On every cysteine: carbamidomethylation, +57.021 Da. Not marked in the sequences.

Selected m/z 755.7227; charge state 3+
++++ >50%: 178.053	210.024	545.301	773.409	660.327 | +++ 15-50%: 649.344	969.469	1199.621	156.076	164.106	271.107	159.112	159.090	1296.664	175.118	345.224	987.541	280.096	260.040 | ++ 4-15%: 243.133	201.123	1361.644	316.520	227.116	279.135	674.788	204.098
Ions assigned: 175.118 = y1 +R, 345.224 = y3 +AV, 545.301 = y5 +AE, 660.327 = y6 +D, 773.409 = y7 +L, 987.541 = y9 +TL, 1199.621 = y11 +PD, 1296.664 = y12 +P, 969.469 = b9, 1361.644 = b13-H2O, 243.133 = int. IE
Sequence: GTIEGVHFQPPDTLLDAEAVR (90%)
Modified residues: none
Calculated monoisotopic mass: 2264.1437 Da
Intensity explained: 44%
Backbone bonds with an ion: 8 of 20
Protein's organism: Mus musculus
Stretches of unproven order: G1-Q9, P11-D12, T13-L14, A17-E18, A19-V20

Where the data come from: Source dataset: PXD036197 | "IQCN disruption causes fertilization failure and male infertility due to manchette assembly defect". Material from Mus musculus was analysed. The sample: strain: C57BL/6J; material: testis; time: 8 weeks of age; extract: calmodulin immunoprecipitation eluate. The proteins were cleaved with trypsin. Measurements were performed with Q Exactive HF as the instrument. Where isotope peaks gave a fragment's charge, it was converted to its singly charged m/z.